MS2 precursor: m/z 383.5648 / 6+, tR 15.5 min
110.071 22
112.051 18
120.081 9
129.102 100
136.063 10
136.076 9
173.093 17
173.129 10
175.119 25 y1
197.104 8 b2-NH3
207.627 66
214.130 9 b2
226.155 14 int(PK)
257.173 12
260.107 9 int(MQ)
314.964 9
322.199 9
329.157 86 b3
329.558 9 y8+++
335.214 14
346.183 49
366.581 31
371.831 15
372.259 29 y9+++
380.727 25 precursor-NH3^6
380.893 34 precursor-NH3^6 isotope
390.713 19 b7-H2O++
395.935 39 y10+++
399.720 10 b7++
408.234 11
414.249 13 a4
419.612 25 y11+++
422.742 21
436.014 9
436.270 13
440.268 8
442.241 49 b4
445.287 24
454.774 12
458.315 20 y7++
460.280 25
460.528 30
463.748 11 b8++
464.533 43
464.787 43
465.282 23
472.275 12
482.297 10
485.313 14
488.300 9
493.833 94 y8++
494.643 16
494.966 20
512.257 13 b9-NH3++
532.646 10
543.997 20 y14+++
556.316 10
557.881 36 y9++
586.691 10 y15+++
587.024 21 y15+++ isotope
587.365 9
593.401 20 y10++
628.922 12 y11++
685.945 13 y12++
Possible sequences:
1) GRDIPKMQNAAKASRKKLKR (confidence 0.99)
Chemical formula: C97H178N36O26S
Calculated monoisotopic mass: 2295.3434 Da
Share of listed intensity explained: 46%
Backbone bonds with an ion: 13 of 19
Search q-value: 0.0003
Residues the ladder does not order: G1-R2, S14-K19

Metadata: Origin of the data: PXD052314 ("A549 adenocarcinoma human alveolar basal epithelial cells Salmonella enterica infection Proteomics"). Species listed for the study: Escherichia coli and Homo sapiens. Sample conditions: strain: A549; material: cells. Peptides analyzed as is, no protease digest. Precursors were fragmented using HCD; instrument: Orbitrap Exploris 480.